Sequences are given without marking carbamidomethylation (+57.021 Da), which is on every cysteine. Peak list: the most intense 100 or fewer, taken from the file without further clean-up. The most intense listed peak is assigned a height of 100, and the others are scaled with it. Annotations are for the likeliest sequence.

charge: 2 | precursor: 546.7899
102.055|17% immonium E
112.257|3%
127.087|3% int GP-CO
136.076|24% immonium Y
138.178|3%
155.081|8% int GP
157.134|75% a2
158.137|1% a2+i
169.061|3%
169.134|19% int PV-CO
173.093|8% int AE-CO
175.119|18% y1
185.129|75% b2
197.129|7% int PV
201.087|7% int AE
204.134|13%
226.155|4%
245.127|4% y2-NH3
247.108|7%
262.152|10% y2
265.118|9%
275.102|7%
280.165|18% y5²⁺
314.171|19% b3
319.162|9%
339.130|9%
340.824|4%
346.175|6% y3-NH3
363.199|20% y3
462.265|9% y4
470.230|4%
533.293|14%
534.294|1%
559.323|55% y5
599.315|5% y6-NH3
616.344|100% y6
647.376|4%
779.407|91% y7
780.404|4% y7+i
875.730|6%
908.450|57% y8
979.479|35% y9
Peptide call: LAEYGPVTSR (0.99)
Modified residues: none | Molecular formula: C48H77N13O16 | Precursor error: +3.8 ppm | Explained intensity: 88% | Bonds covered: 9 of 9 | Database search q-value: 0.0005 | Protein match: ABC3 transporter permease protein domain-containing protein (HMPREF9195_02081, A0AA87NNP9) | Residues: 246-255 | Observed mass: 1091.565 Da | Stretches of unproven order: none

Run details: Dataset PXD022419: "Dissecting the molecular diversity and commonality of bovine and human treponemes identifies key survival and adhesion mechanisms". Conditions of this sample: material: cell pellet. The sample was digested using trypsin. These spectra were measured on Q Exactive.